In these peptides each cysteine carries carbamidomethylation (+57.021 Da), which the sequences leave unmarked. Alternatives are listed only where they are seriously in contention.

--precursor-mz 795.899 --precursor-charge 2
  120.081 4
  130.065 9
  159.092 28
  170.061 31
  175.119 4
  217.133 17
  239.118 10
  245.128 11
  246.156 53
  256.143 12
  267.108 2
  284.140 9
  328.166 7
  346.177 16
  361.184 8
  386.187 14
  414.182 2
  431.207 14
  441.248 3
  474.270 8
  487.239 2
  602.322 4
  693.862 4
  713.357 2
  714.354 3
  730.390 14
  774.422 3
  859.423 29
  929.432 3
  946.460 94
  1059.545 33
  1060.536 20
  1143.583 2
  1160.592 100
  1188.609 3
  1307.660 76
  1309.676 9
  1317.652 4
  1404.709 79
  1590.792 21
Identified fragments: 1160.592 y10, 946.460 y8, 1404.709 y12, 1307.660 y11, 246.156 y2, 1059.545 y9, 859.423 y7, 159.092 imm(W), 1590.792 p, 217.133 internal PF-28, 346.177 internal PFT, 730.390 y6, 431.207 b3, 256.143 a2, 245.128 internal PF, 284.140 b2, 361.184 y3, 474.270 y4, 328.166 internal PFT-18, 120.081 imm(F), 602.322 y5, 693.862 y12-18^2, 175.119 y1, 929.432 y8-17, 713.357 y6-17
Peptide matches:
* WPFTLSEQQLDAR [near certain]
Bonds covered: 12 of 12; Species: Trichoplusia ni; Observed mass: 1589.783 Da

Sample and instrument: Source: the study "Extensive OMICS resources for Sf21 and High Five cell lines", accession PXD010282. The study covers Spodoptera frugiperda and Trichoplusia ni. The sample: strain: High Five; material: cells; extract: tryptic peptides, high pH reversed-phase prefractionated; method: MaxQuant Andromeda peak list, HCD FTMS. Proteolysis: trypsin. Fragments with a clear isotope pattern were recalculated as singly charged ions.